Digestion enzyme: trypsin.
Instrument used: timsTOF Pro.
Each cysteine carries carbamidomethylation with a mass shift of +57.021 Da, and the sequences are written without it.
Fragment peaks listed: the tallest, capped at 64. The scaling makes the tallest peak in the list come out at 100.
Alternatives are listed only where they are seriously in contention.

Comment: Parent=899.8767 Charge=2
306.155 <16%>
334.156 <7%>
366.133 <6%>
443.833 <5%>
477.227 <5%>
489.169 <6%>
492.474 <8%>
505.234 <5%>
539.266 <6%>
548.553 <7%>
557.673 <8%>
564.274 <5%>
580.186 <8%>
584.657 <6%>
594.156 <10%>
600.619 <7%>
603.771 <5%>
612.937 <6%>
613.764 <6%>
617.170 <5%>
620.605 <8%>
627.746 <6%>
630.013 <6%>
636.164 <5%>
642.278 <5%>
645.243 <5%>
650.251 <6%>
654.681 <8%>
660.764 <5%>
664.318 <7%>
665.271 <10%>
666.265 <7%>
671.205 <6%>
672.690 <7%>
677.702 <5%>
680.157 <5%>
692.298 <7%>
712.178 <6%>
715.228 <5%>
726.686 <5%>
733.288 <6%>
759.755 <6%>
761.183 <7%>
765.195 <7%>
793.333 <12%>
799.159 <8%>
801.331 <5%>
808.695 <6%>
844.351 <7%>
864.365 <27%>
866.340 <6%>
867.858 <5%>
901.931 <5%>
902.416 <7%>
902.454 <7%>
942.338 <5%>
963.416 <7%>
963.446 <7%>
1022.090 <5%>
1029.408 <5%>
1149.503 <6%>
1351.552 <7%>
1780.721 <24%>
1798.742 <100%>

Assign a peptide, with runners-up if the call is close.
1. FWNSDGEVAGACGN[Deamidated]GTR | 90%

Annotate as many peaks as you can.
[(306.155, "a2+"), (334.156, "b2+"), (505.234, "y5+"), (650.251, "b5+"), (665.271, "y6+"), (733.288, "y15++"), (793.333, "y8+"), (864.365, "y9+"), (963.446, "y10+"), (1149.503, "y12+"), (1351.552, "b13+"), (1798.742, "prec+")]

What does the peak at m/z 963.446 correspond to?
The ion y10+ gives the peak at m/z 963.446; it corresponds to the last 10 residues (VAGACGNGTR), charge 1+.

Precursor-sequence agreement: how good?
Expected m/z 899.8761; deviation +0.7 ppm.

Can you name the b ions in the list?
b2, b5 and b13.

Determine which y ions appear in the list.
y5, y6, y8, y9, y10, y12 and y15.